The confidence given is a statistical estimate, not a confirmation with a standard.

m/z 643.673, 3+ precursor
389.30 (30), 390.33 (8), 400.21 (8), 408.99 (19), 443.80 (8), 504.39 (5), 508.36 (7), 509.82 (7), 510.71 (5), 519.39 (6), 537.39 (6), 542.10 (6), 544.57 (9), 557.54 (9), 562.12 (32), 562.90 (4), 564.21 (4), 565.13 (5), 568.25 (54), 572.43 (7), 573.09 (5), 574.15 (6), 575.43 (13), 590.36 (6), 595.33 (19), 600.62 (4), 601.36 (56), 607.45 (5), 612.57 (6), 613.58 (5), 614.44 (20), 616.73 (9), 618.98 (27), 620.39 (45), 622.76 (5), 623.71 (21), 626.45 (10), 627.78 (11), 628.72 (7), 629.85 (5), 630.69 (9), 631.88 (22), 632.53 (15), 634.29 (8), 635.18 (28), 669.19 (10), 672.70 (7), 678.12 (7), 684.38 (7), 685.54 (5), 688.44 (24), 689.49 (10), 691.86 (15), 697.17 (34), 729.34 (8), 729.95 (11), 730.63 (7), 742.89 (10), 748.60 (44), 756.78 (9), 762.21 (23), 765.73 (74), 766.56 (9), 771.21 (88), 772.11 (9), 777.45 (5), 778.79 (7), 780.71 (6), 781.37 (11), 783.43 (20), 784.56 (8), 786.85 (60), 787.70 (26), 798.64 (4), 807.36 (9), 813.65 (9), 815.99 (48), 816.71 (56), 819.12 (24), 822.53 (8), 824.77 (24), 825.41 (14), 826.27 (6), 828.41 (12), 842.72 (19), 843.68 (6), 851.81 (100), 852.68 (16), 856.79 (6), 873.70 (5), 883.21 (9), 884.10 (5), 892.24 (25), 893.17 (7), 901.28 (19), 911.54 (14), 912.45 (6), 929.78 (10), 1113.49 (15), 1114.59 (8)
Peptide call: AGVATHFVQSDKLADLEK, confident
Modifications: none; Cleavages seen: 14 of 17; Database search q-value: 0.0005
Fragment assignments: 389.30: y3 | 504.39: y4 | 575.43: y5 | 688.44: y6 | 509.82: y9++ | 623.71: y11++ | 697.17: y12++ | 765.73: y13++ | 815.99: y14++ | 851.81: y15++ | 568.25: y15+++ | 901.28: y16++ | 601.36: y16+++ | 929.78: y17++ | 620.39: y17+++ | 400.21: b5 | 537.39: b6 | 684.38: b7 | 783.43: b8 | 911.54: b9 | 1113.49: b11 | 557.54: b11++ | 771.21: b15++ | 892.24: b17++ or y16-H2O++ | 390.33: y3 iso1 | 689.49: y6 iso1 | 784.56: b8 iso1 | 912.45: b9 iso1 | 1114.59: b11 iso1

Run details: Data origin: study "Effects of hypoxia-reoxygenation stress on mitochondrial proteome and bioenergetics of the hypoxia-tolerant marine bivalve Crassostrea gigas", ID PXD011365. Species of origin: Magallana gigas. Proteins were subjected to digestion with trypsin. MS/MS fragmentation: CID. Fragment m/z values are accurate only to about 0.5.